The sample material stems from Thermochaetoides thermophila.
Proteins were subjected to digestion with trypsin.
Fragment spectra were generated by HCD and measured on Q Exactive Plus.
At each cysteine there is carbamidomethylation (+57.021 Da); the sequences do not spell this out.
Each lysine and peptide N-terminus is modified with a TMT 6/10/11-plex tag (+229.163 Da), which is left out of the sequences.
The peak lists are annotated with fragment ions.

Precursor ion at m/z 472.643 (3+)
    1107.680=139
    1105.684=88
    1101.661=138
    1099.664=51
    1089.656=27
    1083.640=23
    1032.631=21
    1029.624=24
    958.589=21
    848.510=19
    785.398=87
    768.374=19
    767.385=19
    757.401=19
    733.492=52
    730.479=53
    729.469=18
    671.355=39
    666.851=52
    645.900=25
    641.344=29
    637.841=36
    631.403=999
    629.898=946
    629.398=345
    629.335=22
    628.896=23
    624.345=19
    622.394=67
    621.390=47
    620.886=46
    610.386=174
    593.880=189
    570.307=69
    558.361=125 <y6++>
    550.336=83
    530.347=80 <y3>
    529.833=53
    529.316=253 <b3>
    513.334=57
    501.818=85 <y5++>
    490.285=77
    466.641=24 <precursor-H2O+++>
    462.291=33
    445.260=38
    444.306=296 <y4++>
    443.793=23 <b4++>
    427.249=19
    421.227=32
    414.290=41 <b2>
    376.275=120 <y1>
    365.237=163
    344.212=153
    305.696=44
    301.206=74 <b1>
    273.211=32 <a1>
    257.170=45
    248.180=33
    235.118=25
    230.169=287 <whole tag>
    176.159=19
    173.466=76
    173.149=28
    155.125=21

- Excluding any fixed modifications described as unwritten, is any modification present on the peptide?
  Modifications to report: none.

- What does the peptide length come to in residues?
  Length: 7 residues.

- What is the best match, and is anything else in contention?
  AIDKGPK (prob. 99%)

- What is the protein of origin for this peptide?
  Vacuolar proton pump subunit B (CTHT_0005300, G0RY39, Chaetomium thermophilum), residues 109 to 115.

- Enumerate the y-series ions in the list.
  y1, y3, y4, y5 and y6.